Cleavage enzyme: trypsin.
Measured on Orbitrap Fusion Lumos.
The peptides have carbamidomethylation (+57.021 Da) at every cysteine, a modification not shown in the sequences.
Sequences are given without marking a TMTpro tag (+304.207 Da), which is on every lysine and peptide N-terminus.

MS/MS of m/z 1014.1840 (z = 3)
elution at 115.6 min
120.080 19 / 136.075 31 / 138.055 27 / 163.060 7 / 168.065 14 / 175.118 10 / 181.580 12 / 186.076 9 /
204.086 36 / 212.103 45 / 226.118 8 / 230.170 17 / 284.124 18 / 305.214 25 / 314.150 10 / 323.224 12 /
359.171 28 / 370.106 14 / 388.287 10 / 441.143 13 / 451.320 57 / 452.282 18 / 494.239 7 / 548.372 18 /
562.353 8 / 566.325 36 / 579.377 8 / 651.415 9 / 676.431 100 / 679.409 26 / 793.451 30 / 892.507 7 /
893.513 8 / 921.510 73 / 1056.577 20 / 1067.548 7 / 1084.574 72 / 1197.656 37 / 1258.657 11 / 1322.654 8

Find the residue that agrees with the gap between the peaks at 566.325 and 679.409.
The peaks are 113.084 apart, matching leucine or isoleucine (L/I) with residue mass 113.084.

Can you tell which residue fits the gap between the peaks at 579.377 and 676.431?
The gap equals 97.054 and corresponds to proline (P), which has a residue mass of 97.053.

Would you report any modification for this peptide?
Yes. To be listed: oxidation on M15.

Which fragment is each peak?
imm F 120.080
imm Y 136.075
int(PN) 212.103
int(PQ) 226.118
int(PAD) 284.124
whole tag 305.214
int(PNF) 359.171
y1+ 451.320
b1+ 452.282
y2-NH3+ 562.353
b2+ 566.325
y2+ 579.377
a3+ 651.415
y3+ 676.431
b3+ 679.409
b4+ 793.451
y5+ 892.507
a5+ 893.513
b5+ 921.510
a6+ 1056.577
b6-NH3+ 1067.548
b6+ 1084.574
b7+ 1197.656
y9-CH4SO+ 1258.657
y9+ 1322.654

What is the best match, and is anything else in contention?
FNLNQYLPNFYPADM[Oxidation]SEPQK
P(correct): 99%

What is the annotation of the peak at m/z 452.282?
Peak m/z 452.282 -> b1+: the first residue (F), charge 1+.

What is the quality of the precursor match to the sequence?
We calculate m/z 1014.1839, so the error is +0.1 ppm.